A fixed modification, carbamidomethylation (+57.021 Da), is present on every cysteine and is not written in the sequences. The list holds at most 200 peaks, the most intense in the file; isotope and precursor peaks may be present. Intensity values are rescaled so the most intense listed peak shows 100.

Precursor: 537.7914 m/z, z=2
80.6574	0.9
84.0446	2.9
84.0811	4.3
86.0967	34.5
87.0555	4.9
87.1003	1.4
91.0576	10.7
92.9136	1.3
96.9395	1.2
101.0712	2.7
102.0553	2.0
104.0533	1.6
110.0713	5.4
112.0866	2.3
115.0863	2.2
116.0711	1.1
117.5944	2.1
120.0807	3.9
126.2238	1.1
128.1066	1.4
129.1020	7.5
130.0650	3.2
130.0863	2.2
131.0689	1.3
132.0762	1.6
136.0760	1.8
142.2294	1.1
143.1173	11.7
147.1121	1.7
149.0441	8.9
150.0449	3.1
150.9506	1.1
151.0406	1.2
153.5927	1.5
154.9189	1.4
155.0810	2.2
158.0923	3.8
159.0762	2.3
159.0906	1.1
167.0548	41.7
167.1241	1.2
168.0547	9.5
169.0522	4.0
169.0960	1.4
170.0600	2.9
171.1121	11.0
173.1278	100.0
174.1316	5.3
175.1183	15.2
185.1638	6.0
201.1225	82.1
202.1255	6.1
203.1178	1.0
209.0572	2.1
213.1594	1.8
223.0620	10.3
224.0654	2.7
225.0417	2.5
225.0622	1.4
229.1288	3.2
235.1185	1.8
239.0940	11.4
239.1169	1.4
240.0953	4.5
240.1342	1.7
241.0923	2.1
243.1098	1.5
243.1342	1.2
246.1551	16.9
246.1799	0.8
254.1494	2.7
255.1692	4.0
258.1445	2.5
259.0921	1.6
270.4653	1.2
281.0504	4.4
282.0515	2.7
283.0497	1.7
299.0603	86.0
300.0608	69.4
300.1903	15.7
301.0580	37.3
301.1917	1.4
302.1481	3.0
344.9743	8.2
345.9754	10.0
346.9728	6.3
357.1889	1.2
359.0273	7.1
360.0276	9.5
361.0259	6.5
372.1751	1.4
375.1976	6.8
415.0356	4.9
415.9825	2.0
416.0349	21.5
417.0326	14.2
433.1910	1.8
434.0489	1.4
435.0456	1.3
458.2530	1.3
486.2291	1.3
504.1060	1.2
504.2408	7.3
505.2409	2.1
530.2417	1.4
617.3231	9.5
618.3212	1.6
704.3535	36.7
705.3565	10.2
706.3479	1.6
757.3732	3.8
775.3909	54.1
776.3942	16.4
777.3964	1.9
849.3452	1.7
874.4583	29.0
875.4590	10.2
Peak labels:
y1+ +R 175.12
y2+ +A 246.16
y3+ +E 375.20
y4+ +E 504.24
y5+ +L 617.32
y6+ +S 704.35
y7+ +A 775.39
y8+ +V 874.46
b2+ +SL 201.12
b3+ +V 300.19
y1-NH3+ 158.09
y2-NH3+ 229.13
y3-H2O+ 357.19
y4-H2O+ 486.23
y7-H2O+ 757.37
a2+ 173.13
VA-CO internal 143.12
AS internal 159.08
VA internal 171.11
LV-CO internal 185.16
LV internal 213.16
VAS-H2O internal 240.13
LE internal 243.13
VAS internal 258.14
EE internal 259.09
LEE internal 372.18
imm E-H2O 84.04
imm L/I 86.10
imm E 102.06
imm R-NH3 112.09
imm L/I isotope 87.10
a2+ isotope 174.13
b2+ isotope 202.13
b3+ isotope 301.19
y4+ isotope 505.24
y5+ isotope 618.32
y6+ isotope 705.36
y7+ isotope 776.39
y7+ 2nd isotope 777.40
y8+ isotope 875.46
Candidate sequences:
- SLVASLEEAR, 0.99
Mods: none; Theoretical neutral mass: 1073.5717 Da; Mass error: -3.2 ppm; Share of listed intensity explained: 51%; Cleavages seen: 8 of 9; Protein: Uncharacterized protein (NITMOv2_0737, A0A0K2G889); Position in protein: 368-377; Protein's organism: Nitrospira moscoviensis; Residues whose order the peaks leave open: S1-L2

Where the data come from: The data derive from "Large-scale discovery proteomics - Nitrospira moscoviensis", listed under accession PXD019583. The sample was taken from Nitrospira moscoviensis. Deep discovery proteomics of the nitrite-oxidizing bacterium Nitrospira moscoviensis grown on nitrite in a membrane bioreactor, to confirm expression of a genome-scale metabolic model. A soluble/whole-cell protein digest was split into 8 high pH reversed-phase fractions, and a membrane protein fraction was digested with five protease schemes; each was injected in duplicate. Sample details: run type: fraction series; strain: M-1; genome: NZ_CP011801.1; material: cells; medium: NOB mineral salts medium with nitrite; setting: membrane bioreactor, steady state; extract: soluble protein fraction, high pH reversed-phase fractionated; fraction: high pH fraction 8. Protein cleavage by trypsin. Data acquired on Q Exactive.